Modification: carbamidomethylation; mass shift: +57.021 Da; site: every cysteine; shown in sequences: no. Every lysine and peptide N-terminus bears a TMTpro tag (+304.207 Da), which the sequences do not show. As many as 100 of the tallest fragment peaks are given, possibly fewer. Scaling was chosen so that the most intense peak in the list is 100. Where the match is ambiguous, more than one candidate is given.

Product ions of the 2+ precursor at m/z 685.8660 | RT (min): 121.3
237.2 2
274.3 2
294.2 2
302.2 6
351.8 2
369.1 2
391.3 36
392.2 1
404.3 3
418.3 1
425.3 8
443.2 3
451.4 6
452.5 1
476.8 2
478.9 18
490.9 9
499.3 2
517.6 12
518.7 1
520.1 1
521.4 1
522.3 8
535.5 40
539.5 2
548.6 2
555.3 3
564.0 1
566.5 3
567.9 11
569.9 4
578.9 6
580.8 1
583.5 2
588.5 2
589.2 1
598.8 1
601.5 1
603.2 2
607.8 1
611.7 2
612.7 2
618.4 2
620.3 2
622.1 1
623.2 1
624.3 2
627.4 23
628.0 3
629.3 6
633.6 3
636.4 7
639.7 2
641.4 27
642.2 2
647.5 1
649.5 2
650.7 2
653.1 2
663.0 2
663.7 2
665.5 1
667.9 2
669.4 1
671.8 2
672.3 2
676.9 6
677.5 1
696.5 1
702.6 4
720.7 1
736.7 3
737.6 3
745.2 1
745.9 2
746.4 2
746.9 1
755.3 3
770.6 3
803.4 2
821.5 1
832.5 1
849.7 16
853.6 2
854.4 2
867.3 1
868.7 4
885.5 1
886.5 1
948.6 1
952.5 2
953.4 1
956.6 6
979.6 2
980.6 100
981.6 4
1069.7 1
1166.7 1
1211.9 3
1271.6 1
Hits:
1. LHFFMPGFA	near certain, 99%
Modifications: only the fixed ones; Calculated monoisotopic mass: 1369.7178 Da; Precursor error: -0.2 ppm; Intensity explained: 44%; Cleavages seen: 6 of 8; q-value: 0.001; Observed mass: 1369.717 Da; Peptide ends: one end was not made by the enzyme; Order not shown by the fragments: L1-H2, P6-G7
What each peak is:
- 391.3: y4
- 392.2: y4 iso1
- 490.9: b5 2+
- 522.3: y5
- 555.3: b2
- 567.9: b7 2+
- 641.4: b8 2+
- 676.9: p-H2O 2+
- 702.6: b3
- 849.7: b4
- 980.6: b5
- 981.6: b5 iso1

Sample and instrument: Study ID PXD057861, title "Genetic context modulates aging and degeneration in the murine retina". Organism of origin: Mus musculus. Experimental condition: material: retina; mixed conditions: nine mouse strains at 4, 12 and 18 months, both sexes, plus pooled carrier channel. Cleaved with trypsin. The mass spectrometer used was Orbitrap Eclipse, with CID as the fragmentation method. MS2 resolution: low (0.5 m/z tolerance).